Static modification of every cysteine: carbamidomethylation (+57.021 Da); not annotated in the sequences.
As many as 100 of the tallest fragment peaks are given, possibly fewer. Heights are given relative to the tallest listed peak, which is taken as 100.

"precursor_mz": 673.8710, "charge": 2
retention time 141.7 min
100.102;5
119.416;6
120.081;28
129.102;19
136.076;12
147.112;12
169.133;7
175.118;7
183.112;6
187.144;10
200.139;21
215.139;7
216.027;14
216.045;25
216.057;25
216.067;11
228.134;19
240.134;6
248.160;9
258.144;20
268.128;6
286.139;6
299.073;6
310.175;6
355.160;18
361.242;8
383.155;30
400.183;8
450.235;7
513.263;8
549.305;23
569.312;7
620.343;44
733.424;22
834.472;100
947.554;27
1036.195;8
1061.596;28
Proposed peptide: N[Deamidated]GINITLAGMLTK
Confidence in the match: 0.95
Chemical formula: C58H103N15O19S
Calculated mass: 1345.7275 Da
Mass error: -0.1 ppm
Bonds covered: 9 of 12
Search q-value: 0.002
Neutral mass: 1345.727 Da
Peak assignments: 147.112 -> y1, 248.160 -> y2, 361.242 -> y3, 549.305 -> y5, 620.343 -> y6, 733.424 -> y7, 834.472 -> y8, 947.554 -> y9, 1061.596 -> y10, 286.139 -> b3, 400.183 -> b4, 513.263 -> b5, 129.102 -> y1-H2O, 268.128 -> b3-H2O, 383.155 -> b4-NH3, 258.144 -> a3, 187.144 -> int. IT-CO, 200.139 -> int. IN-CO, 215.139 -> int. IT, 228.134 -> int. IN

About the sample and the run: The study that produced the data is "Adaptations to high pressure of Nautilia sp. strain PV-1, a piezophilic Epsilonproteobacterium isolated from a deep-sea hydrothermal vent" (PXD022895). The sample was taken from Nautilia sp. PV-1. The sample: strain: PV-1; material: cells; genome: NZ_CP026530. The peptides come from proteins digested with trypsin. The mass spectrometer was Q Exactive HF.